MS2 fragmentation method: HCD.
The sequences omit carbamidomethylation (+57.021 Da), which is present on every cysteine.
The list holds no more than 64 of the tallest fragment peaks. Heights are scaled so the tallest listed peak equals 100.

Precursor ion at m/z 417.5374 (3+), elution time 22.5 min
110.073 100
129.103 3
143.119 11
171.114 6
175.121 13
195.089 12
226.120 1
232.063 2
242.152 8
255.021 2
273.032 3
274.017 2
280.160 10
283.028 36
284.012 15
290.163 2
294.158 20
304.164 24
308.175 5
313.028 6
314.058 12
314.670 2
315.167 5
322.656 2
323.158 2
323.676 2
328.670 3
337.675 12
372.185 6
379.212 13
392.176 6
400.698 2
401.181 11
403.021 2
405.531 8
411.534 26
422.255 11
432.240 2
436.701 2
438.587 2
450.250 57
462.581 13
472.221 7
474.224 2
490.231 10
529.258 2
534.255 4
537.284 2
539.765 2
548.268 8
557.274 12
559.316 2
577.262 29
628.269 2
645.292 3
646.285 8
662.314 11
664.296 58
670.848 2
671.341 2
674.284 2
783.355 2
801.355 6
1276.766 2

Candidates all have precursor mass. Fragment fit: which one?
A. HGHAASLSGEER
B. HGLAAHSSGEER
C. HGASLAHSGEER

B
Per candidate, the matched b and y ions number 8 for A, 17 for B and 9 for C.

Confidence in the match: confident
Ion assignments: 110.07 (imm(H)), 143.12 (int(GL-CO)), 171.11 (int(GL)), 175.12 (y1), 195.09 (b2), 242.15 (int(GLA)), 290.16 (b3-H2O), 294.16 (b6 2+), 304.16 (y2), 308.18 (b3), 328.67 (b7-H2O 2+), 337.68 (b7 2+), 372.19 (b8-H2O 2+), 379.21 (b4), 392.18 (y7-H2O 2+), 400.70 (b9-H2O 2+), 401.18 (y7 2+), 411.53 (p-H2O 3+), 422.26 (a5), 432.24 (b5-H2O), 436.70 (y8 2+), 450.25 (b5), 472.22 (y9 2+), 474.22 (b10 2+), 490.23 (y4), 548.27 (y11-H2O 2+), 557.27 (y11 2+), 577.26 (y5), 646.29 (y6-H2O), 664.30 (y6), 801.36 (y7)